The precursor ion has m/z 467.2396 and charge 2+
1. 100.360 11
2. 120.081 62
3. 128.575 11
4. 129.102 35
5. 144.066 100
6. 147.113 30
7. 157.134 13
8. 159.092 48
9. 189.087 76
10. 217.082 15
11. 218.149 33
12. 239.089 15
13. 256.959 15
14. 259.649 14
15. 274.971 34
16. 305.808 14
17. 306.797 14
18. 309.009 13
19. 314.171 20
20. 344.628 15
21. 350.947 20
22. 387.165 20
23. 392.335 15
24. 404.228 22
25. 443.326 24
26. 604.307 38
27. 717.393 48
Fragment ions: {"y1": 147.113, "y2": 218.149, "y3": 404.228, "y5": 604.307, "y6": 717.393, "b2": 217.082, "y1-18": 129.102, "a2": 189.087, "int LAE": 314.171, "int AEW": 387.165, "imm. W": 159.092}
Ranking:
#1 DTLAEWAK 99%
Modified residues: none; Elemental formula: C42H64N10O14; Monoisotopic mass: 932.4603 Da; Neutral mass: 932.465 Da

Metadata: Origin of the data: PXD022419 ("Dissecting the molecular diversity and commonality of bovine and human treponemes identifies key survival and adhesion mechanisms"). Sample details: material: cell pellet. The proteins were cleaved with trypsin. Tandem mass spectra were obtained on Q Exactive.